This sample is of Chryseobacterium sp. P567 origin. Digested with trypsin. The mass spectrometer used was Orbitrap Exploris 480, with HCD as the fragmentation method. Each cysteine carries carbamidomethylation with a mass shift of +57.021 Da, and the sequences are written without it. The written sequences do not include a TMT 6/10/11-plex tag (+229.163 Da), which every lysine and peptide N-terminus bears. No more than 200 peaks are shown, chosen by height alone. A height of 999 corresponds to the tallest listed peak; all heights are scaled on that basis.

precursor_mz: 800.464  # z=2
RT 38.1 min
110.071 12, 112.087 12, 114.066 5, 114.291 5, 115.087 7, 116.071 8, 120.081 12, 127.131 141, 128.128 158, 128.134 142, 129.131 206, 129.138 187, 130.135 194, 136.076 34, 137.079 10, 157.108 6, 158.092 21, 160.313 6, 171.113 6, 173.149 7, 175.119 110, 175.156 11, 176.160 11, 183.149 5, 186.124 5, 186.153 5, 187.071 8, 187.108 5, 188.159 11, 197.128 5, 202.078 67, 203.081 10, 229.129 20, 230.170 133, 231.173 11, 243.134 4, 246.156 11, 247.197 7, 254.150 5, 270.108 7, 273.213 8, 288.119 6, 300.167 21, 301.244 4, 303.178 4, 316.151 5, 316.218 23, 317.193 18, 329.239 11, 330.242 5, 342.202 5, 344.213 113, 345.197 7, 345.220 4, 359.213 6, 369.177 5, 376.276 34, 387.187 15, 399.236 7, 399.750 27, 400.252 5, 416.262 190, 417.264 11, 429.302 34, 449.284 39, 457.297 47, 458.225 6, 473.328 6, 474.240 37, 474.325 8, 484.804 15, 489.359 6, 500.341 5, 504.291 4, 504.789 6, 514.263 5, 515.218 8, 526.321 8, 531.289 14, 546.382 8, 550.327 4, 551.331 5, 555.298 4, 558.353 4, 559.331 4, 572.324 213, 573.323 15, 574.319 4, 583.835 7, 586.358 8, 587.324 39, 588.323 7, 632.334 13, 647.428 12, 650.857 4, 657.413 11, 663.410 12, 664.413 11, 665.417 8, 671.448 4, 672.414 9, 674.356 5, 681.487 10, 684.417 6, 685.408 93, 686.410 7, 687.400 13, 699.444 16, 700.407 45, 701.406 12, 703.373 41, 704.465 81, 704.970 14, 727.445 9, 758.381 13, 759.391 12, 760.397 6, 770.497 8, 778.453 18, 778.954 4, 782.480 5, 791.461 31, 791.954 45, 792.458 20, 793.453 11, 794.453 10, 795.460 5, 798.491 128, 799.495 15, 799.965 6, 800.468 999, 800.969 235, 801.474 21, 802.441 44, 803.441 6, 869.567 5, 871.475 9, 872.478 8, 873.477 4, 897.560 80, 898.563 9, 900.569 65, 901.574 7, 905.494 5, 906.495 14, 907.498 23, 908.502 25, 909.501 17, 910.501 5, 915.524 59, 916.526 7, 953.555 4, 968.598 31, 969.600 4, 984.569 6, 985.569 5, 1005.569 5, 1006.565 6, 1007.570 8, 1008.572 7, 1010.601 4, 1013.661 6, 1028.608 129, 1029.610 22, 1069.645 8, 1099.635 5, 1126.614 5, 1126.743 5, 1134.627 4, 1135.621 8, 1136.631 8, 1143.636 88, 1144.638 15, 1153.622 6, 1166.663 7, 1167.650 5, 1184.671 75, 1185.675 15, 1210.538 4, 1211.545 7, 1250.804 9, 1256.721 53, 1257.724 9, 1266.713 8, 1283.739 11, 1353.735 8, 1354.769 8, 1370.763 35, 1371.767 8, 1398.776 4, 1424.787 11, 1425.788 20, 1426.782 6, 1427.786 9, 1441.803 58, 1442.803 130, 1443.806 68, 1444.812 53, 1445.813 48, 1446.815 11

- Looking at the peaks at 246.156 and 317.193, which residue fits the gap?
  The separation is 71.037, consistent with alanine (A) at residue mass 71.037.

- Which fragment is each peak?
  112.087 = imm(R-NH3), 127.131 = reporter ion, 128.128 = reporter ion, 128.134 = reporter ion, 129.131 = reporter ion, 129.138 = reporter ion, 130.135 = reporter ion, 157.108 = y(1)-H2O, 158.092 = y(1)-NH3, 171.113 = int VA, 175.119 = y(1), 229.129 = y(2)-NH3, 230.170 = whole tag, 231.173 = whole tag isotope, 246.156 = y(2), 270.108 = int ATD-H2O, 288.119 = int ATD, 300.167 = y(3)-NH3, 316.151 = int TDV, 316.218 = a(1), 317.193 = y(3), 342.202 = int IDI, 344.213 = b(1), 345.220 = b(1) isotope, 387.187 = int VATD, 399.236 = y(4)-NH3, 416.262 = y(4), 417.264 = y(4) isotope, 429.302 = a(2), 457.297 = b(2), 514.263 = y(5)-NH3, 531.289 = y(5), 555.298 = b(3)-NH3, 572.324 = b(3), 573.323 = b(3) isotope, 632.334 = y(6), 657.413 = a(4), 685.408 = b(4), 686.410 = b(4) isotope, 703.373 = y(7), 770.497 = a(5), 791.461 = precursor-H2O++, 791.954 = precursor-NH3++, 792.458 = precursor-NH3++ isotope, 798.491 = b(5), 799.495 = b(5) isotope, 800.468 = precursor++, 800.969 = precursor++ isotope, 801.474 = precursor++ 2nd isotope, 802.441 = y(8), 803.441 = y(8) isotope, 869.567 = a(6), 897.560 = b(6), 898.563 = b(6) isotope, 915.524 = y(9), 916.526 = y(9) isotope, 968.598 = b(7), 969.600 = b(7) isotope, 1010.601 = y(10)-H2O, 1028.608 = y(10), 1029.610 = y(10) isotope, 1069.645 = b(8), 1126.614 = y(11)-NH3, 1143.636 = y(11), 1144.638 = y(11) isotope, 1166.663 = b(9)-H2O, 1167.650 = b(9)-NH3, 1184.671 = b(9), 1185.675 = b(9) isotope, 1256.721 = y(12), 1257.724 = y(12) isotope, 1266.713 = b(10)-NH3, 1283.739 = b(10), 1354.769 = b(11)

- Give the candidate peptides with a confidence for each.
  NIDILVATDVAAR 0.99

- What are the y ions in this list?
  y1, y2, y3, y4, y5, y6, y7, y8, y9, y10, y11 and y12.